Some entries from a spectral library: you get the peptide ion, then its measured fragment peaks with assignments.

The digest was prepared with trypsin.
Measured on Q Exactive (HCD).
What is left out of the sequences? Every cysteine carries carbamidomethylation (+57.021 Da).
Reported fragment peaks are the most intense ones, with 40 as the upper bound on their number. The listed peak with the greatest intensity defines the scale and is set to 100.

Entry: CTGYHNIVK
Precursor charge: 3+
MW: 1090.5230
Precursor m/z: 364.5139
84.045,6%
84.081,36% Imm-K-NH3
86.097,100% Imm-L/I
96.771,7%
106.032,10%
110.071,18% Imm-H
120.081,6%
129.102,51% y1-H2O
130.086,37% y1-NH3
133.043,14% a1
136.075,12% Imm-Y
143.117,87%
147.112,39% y1
175.119,24%
188.121,8%
189.068,5%
193.096,8%
197.128,23%
199.179,13%
200.138,6%
217.064,7%
234.090,6% a2
246.180,7% y2
274.186,29%
299.206,11%
305.686,15% y5²⁺
315.201,33%
341.234,16%
367.137,11% b6²⁺
375.233,52%
412.291,5%
415.727,19% y7²⁺
428.285,27%
438.266,6%
466.254,11% y8²⁺
473.305,10% y4
480.207,6%
497.233,31%
502.261,15%
556.379,21%
ID confidence: 0.99